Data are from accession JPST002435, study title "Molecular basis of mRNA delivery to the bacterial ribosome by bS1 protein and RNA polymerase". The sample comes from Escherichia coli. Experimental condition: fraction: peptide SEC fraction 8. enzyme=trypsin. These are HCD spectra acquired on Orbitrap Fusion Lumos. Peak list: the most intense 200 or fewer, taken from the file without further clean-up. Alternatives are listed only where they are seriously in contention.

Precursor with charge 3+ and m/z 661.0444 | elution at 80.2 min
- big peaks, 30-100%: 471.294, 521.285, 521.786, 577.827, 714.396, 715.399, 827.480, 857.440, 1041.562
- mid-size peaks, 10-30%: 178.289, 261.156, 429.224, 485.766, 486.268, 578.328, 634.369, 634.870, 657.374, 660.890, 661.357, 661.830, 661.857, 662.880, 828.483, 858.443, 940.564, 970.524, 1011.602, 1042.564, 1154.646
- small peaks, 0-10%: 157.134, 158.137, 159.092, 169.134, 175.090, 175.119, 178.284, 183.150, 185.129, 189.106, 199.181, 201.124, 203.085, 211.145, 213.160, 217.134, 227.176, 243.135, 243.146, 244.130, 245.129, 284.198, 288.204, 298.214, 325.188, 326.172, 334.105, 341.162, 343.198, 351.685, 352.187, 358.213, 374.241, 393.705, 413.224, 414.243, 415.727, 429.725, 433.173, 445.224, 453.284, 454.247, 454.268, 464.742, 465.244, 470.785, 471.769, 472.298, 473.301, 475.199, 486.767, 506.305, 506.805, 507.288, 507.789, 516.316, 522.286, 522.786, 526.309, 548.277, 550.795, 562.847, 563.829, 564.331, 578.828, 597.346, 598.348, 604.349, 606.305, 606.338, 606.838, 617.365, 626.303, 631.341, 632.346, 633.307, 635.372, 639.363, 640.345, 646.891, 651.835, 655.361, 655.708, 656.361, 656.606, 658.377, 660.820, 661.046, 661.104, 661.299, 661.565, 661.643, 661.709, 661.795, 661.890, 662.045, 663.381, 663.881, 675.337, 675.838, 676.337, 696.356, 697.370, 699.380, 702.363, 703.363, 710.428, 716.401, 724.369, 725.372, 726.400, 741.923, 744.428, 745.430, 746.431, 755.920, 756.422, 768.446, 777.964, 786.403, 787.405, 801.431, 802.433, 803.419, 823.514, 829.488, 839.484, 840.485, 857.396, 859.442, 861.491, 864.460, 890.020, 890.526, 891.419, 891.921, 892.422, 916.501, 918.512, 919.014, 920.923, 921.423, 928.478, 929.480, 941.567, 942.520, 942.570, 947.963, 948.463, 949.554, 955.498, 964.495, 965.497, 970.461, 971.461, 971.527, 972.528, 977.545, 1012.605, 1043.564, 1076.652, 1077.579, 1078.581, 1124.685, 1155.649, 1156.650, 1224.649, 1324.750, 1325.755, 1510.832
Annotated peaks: 157.134 is AI-28 internal | 158.137 is AI-28 internal+i | 159.092 is imm W | 175.090 is a(2) | 183.150 is PI-28 internal | 185.129 is AI internal | 199.181 is IL-28 internal | 203.085 is b(2) | 211.145 is PI internal | 227.176 is IL internal | 243.146 is y(2)-18 | 244.130 is y(2)-17 | 261.156 is y(2) | 284.198 is ILG internal | 298.214 is IAI internal | 325.188 is PIN internal | 341.162 is GWP internal | 374.241 is y(3) | 393.705 is b(8)^2 | 413.224 is PIMA internal | 414.243 is y(7)^2 | 429.224 is b(9)^2 | 429.725 is b(9)^2+i | 445.224 is b(5) | 453.284 is y(4)-18 | 454.247 is LGWP internal | 454.268 is y(4)-17 | 470.785 is y(8)^2 | 471.294 is y(4) | 472.298 is y(4)+i | 473.301 is y(4)+2i | 485.766 is b(10)^2 | 486.268 is b(10)^2+i | 486.767 is b(10)^2+2i | 506.305 is y(9)^2 | 506.805 is y(9)^2+i | 521.285 is b(11)^2 | 521.786 is b(11)^2+i | 522.286 is b(11)^2+2i | 522.786 is b(11)^2+3i | 526.309 is PIMAI internal | 562.847 is y(10)^2 | 577.827 is b(12)^2 | 578.328 is b(12)^2+i | 578.828 is b(12)^2+2i | 597.346 is PIMAIA internal | 598.348 is PIMAIA internal+i | 634.369 is b(13)^2 | 634.870 is b(13)^2+i | 635.372 is b(13)^2+2i | 640.345 is y(5)-17 | 655.361 is b(7) | 656.361 is b(7)+i | 657.374 is y(5) | 658.377 is y(5)+i | 661.046 is p^3 | 662.880 is b(14)^2 | 663.381 is b(14)^2+i | 663.881 is b(14)^2+2i | 697.370 is y(6)-17 | 714.396 is y(6) | 715.399 is y(6)+i | 716.401 is y(6)+2i | 755.920 is b(15)^2 | 756.422 is b(15)^2+i | 786.403 is b(8) | 787.405 is b(8)+i | 827.480 is y(7) | 828.483 is y(7)+i | 829.488 is y(7)+2i | 857.440 is b(9) | 858.443 is b(9)+i | 859.442 is b(9)+2i | 890.020 is y(17)^2 | 890.526 is y(17)^2+i | 940.564 is y(8) | 941.567 is y(8)+i | 942.570 is y(8)+2i | 970.524 is b(10) | 971.527 is b(10)+i | 972.528 is b(10)+2i | 1011.602 is y(9) | 1012.605 is y(9)+i | 1041.562 is b(11) | 1042.564 is b(11)+i | 1043.564 is b(11)+2i | 1124.685 is y(10) | 1154.646 is b(12) | 1155.649 is b(12)+i | 1156.650 is b(12)+2i | 1324.750 is b(14) | 1325.755 is b(14)+i | 1510.832 is b(15)
Candidate peptides: {"AMGGKPIMAIAILGWPINK": 0.99}
Modifications: none
Precursor mass error: +3.1 ppm
Matched intensity: 75%
Backbone bonds with an ion: 13 of 18
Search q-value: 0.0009
Precursor neutral mass: 1980.111 Da